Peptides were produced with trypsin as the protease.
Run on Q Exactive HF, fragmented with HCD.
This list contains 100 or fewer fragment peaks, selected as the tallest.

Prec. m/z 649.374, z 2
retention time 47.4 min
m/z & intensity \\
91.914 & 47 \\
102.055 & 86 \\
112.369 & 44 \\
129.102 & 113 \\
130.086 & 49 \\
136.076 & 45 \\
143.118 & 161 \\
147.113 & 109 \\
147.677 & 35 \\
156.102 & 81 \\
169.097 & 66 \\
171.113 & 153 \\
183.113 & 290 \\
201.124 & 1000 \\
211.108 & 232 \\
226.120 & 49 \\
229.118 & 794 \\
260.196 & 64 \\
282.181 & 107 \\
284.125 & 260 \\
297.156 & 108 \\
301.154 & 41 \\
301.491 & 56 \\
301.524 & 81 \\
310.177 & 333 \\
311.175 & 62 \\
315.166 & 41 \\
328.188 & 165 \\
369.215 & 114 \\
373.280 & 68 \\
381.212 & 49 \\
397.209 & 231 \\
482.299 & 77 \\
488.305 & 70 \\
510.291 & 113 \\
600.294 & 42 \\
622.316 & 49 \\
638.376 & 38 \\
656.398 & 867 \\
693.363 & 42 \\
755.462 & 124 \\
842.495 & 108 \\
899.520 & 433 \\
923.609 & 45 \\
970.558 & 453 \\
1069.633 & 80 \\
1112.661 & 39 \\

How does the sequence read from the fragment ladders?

Since the precursor at m/z 649.374 has charge 2+, its neutral mass is 1296.733 Da.

Start at 19.018 (water plus a proton) and follow the y series from the C-terminus:
y1 147.113: +128.095 = K
y2 260.196: +113.083 = L/I
y3 373.280: +113.084 = L/I
y4 488.305: +115.025 = D
y6 656.398: +168.093 = tentatively A + P, order unknown
y7 755.462: +99.064 = V
y8 842.495: +87.033 = S
y9 899.520: +57.025 = G
y10 970.558: +71.038 = A
y11 1069.633: +99.075 = V
From the final y ion to the full peptide (MH+): 228.11 = tentatively D + L/I, or E + V, or M + P, order unknown

Reading the b ions from the N-terminus, with a proton (1.007) as the start:
b2 229.118: +228.111 = tentatively D + L/I, or E + V, or M + P, order unknown
b3 328.188: +99.070 = V

Together the steps give [228.111 Da]VAGSV[168.093 Da]DLLK, with each open stretch written as its mass. L stands for leucine or isoleucine, which have the same mass.

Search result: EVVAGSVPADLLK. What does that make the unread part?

228.111 Da is EV, whose residues add up to 228.111.
168.093 Da is PA, whose residues add up to 168.090.
The whole peptide comes to 1296.729 Da, against 1296.733 measured.

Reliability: 99%
Interpreted peaks: 102.055 = a1, 129.102 = y1-H2O, 130.086 = y1-NH3, 143.118 = internal VA-CO, 147.113 = y1, 169.097 = internal PA, 171.113 = internal VA, 201.124 = a2, 211.108 = b2-H2O, 229.118 = b2, 260.196 = y2, 284.125 = internal PAD, 310.177 = b3-H2O, 315.166 = internal VAGS, 328.188 = b3, 373.280 = y3, 381.212 = b4-H2O, 397.209 = internal PADL, 488.305 = y4, 510.291 = internal PADLL, 638.376 = y6-H2O, 656.398 = y6, 755.462 = y7, 842.495 = y8, 899.520 = y9, 970.558 = y10, 1069.633 = y11